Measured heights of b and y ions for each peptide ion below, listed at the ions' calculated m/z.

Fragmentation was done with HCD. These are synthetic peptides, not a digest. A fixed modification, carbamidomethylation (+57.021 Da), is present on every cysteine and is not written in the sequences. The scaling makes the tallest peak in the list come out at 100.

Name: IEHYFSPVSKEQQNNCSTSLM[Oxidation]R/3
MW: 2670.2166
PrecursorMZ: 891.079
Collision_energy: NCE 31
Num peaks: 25
175.119 16 y1
243.134 4 b2
322.154 10 y2
380.193 100 b3
435.238 6 y3
522.270 10 y4
543.256 29 b4
623.318 8 y5
690.325 14 b5
710.350 10 y6
777.357 27 b6
849.880 12 y14^2
870.381 14 y7
947.941 29 y16^2
973.478 12 b8
984.424 16 y8
991.457 29 y17^2
1060.510 4 b9
1064.991 29 y18^2
1075.484 4 b18^2
1098.467 14 y9
1146.523 18 y19^2
1226.525 10 y10
1354.584 8 y11
1483.626 10 y12

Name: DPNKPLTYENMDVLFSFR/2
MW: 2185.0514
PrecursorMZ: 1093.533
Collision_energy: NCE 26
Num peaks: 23
175.119 2 y1
213.087 3 b2
327.130 4 b3
409.219 3 y3
455.225 19 b4
552.278 1 b5
556.288 3 y4
665.362 3 b6
669.372 3 y5
766.409 3 b7
768.440 6 y6
866.424 7 y14^2
883.467 2 y7
929.473 2 b8
930.472 17 y15^2
987.493 15 y16^2
1014.508 1 y8
1036.020 100 y17^2
1058.515 1 b9
1128.551 3 y9
1257.593 3 y10
1420.657 3 y11
1521.704 1 y12

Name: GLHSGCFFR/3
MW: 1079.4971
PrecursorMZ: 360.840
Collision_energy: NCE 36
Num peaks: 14
171.113 1 b2
175.119 65 y1
226.616 3 b5^2
235.132 10 y3^2
308.172 25 b3
322.187 100 y2
343.658 1 y5^2
395.204 9 b4
452.225 11 b5
469.256 52 y3
612.256 5 b6
629.286 2 y4
686.308 1 y5
773.340 3 y6

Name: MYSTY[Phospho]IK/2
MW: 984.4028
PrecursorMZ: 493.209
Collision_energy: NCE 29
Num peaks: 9
147.113 2 y1
260.197 3 y2
295.111 10 b2
382.143 2 b3
427.688 2 y6^2
503.227 8 y3
604.274 13 y4
691.306 100 y5
854.370 42 y6

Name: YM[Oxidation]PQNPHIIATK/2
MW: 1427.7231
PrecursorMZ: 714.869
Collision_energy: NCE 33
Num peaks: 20
147.113 8 y1
248.160 12 y2
311.106 38 b2
319.198 16 y3
432.282 15 y4
511.293 4 y9^2
536.217 1 b4
545.366 7 y5
559.819 71 y10^2
633.337 7 y11^2
650.260 2 b5
682.425 8 y6
779.477 41 y7
884.372 2 b7
893.520 21 y8
997.456 2 b8
1021.579 4 y9
1110.540 1 b9
1118.632 100 y10
1181.577 1 b10

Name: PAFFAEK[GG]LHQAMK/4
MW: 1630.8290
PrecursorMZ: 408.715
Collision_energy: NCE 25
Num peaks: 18
147.113 33 y1
169.097 62 b2
278.153 14 y2
307.658 12 y5^2
316.166 79 b3
349.190 19 y3
364.200 30 y6^2
463.234 100 b4
477.249 28 y4
485.269 63 y7^2
512.266 35 y12^3
534.271 36 b5
549.790 56 y8^2
585.308 45 y9^2
614.308 41 y5
658.843 39 y10^2
663.314 11 b6
727.392 16 y6

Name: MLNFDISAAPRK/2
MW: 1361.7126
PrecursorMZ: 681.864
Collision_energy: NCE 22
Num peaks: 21
147.113 6 y1
245.132 32 b2
359.175 37 b3
400.267 44 y3
471.304 33 y4
502.780 3 y9^2
506.243 13 b4
542.341 23 y5
559.801 100 y10^2
616.343 26 y11^2
621.270 45 b5
629.373 92 y6
734.354 15 b6
742.457 59 y7
821.386 3 b7
857.484 59 y8
892.423 4 b8
963.460 11 b9
1004.552 37 y9
1118.595 45 y10
1231.679 4 y11

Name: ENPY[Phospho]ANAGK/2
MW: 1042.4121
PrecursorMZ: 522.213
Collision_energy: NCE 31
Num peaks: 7
147.113 3 y1
204.134 3 y2
244.093 5 b2
400.671 100 y7^2
460.251 4 y5
703.281 3 y6
800.334 27 y7